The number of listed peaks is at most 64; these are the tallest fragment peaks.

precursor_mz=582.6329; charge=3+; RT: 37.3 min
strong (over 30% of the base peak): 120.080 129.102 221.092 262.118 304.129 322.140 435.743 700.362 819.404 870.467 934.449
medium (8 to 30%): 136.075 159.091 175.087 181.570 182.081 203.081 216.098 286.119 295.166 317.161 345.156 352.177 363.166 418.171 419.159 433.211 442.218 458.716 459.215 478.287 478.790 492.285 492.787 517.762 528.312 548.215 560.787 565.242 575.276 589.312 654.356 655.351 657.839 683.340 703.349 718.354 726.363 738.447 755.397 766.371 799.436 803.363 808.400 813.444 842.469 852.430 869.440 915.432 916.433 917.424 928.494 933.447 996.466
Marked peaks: b2-H2O²⁺ at 120.080 | y4 at 433.211 | y8-NH3²⁺ at 458.716 | y8-NH3²⁺ 13C at 459.215 | b5 at 528.312 | y5 at 589.312 | y6-CH4SO at 654.356 | b7-NH3 at 683.340 | b7 at 700.362 | y6 at 718.354 | b8 at 813.444 | y7 at 819.404 | y8-H2O at 915.432 | y8 at 933.447
Possible peptides:
  KQATVGDINTERPGM[+15.9949]L	85%
Calculated monoisotopic mass: 1744.8778 Da | Intensity explained: 26% | Protein: Acyl-CoA-binding protein (DBI, P07108) | Protein's organism: Homo sapiens | Order not shown by the fragments: K1-V5, G6-D7, P13-L16

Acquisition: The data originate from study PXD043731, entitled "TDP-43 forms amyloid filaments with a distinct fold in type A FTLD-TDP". Species of origin: Homo sapiens. Protease: chymotrypsin. Instrument used: Orbitrap Eclipse. Fragmentation used: HCD.